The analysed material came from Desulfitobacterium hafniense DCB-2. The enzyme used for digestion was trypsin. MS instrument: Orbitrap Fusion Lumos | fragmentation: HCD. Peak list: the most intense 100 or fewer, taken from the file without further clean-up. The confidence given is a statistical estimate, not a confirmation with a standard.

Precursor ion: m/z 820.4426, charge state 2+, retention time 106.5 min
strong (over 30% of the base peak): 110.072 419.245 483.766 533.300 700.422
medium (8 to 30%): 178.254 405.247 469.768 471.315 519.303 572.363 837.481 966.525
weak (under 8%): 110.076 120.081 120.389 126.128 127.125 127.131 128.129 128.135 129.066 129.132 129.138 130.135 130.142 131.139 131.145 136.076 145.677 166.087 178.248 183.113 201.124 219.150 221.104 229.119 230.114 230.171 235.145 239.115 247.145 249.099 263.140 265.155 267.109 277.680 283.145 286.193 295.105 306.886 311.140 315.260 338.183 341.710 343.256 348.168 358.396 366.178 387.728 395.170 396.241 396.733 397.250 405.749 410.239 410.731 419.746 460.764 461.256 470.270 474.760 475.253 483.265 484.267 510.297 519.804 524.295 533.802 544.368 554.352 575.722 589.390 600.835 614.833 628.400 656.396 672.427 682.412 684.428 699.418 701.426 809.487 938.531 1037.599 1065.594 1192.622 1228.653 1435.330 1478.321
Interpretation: (tmt)-LQTQHEVYFVF, 0.99
Modifications: a TMT 6/10/11-plex tag on the N-terminus
Elemental formula: C76[13C]4H115N16[15N]O20
Calculated mass: 1638.8609 Da
Precursor error: +6.0 ppm
Intensity explained: 78%
Bond coverage: 10 of 10
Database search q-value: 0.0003
Source protein: Peptidase M42 family protein (Dhaf_2766, B8FX71)
Protein positions: 185-195
Neutral mass: 1638.871 Da
Cleavage: one end was not made by the enzyme
Fragment matches: H immonium at 110.072; F immonium at 120.081; tag reporter at 126.128; tag reporter at 127.125; tag reporter at 127.131; tag reporter at 128.129; tag reporter at 128.135; tag reporter at 129.132; tag reporter at 129.138; tag reporter at 130.135; tag reporter at 130.142; tag reporter at 131.139; tag reporter at 131.145; Y immonium at 136.076; y1 at 166.087; internal-EV-CO at 201.124; internal-EV at 229.119; internal-QT at 230.114; whole tag at 230.171; internal-VY-CO at 235.145; internal-HE-CO at 239.115; y2-H2O at 247.145; internal-HE-H2O at 249.099; internal-VY at 263.140; y2 at 265.155; internal-HE at 267.109; internal-YF-CO at 283.145; internal-YF at 311.140; a1 at 315.260; b1 at 343.256; internal-HEV-H2O at 348.168; internal-HEV at 366.178; internal-QHE at 395.170; b5-H2O²⁺ at 410.239; b5-NH3²⁺ at 410.731; b5²⁺ at 419.245; b5²⁺ isotope at 419.746; b2 at 471.315; b6-H2O²⁺ at 474.760; b6-NH3²⁺ at 475.253; b6²⁺ at 483.766; b6²⁺ isotope at 484.267; b7-H2O²⁺ at 524.295; b7²⁺ at 533.300; b7²⁺ isotope at 533.802; a3 at 544.368; b3-H2O at 554.352; b3 at 572.363; b8²⁺ at 614.833; a4 at 672.427; b4-H2O at 682.412; b4 at 700.422; b4 isotope at 701.426; a5 at 809.487; b5 at 837.481; a6 at 938.531; b6 at 966.525; a7 at 1037.599; b7 at 1065.594; b8 at 1228.653